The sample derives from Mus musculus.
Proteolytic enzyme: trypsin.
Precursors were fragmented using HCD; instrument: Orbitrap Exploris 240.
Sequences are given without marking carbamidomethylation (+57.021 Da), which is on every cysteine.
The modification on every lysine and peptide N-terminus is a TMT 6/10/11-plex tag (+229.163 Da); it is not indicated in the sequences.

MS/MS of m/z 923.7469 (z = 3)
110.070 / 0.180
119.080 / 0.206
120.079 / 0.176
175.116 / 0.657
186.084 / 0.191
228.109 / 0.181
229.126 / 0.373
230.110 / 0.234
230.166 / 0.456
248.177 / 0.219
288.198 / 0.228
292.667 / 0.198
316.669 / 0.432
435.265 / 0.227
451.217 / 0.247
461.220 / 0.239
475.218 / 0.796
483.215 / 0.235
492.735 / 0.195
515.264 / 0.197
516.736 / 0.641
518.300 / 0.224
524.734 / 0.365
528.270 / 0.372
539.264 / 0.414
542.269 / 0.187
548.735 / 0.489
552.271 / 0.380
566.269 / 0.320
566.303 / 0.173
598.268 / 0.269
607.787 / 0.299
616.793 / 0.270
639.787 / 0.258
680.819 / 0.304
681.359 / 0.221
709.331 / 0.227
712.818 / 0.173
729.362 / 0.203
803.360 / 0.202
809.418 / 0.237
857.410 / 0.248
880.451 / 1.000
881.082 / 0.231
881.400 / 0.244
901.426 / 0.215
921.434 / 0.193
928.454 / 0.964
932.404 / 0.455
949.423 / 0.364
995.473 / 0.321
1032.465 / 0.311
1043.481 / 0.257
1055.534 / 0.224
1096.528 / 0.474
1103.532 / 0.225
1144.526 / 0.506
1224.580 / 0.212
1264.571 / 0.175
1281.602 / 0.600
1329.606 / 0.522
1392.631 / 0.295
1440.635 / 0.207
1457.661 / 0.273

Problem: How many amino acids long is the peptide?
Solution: The peptide has 21 residues.

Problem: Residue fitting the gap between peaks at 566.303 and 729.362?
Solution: The residue matching the gap of 163.059 is tyrosine (Y), residue mass 163.063.

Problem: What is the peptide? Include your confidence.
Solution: MRDM[+15.9949]GEM[+15.9949]VTQGQTDAQYMFLR - 0.95

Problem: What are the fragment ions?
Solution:
m/z 175.116: y1
m/z 288.198: y2
m/z 435.265: y3
m/z 566.303: y4
m/z 729.362: y5
m/z 928.454: y7
m/z 1043.481: y8
m/z 1144.526: y9
m/z 1329.606: y11
m/z 1457.661: y12
m/z 316.669: b3++
m/z 483.215: b6++
m/z 1440.635: b10
m/z 901.426: b6-CH4SO
m/z 120.079: imm(F)
m/z 230.166: cleaved tag

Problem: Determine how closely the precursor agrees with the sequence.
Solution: Theory gives m/z 923.7604; the error is then -14.6 ppm.

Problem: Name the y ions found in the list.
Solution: y1, y2, y3, y4, y5, y7, y8, y9, y11 and y12.

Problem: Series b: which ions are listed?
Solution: b3, b6 and b10.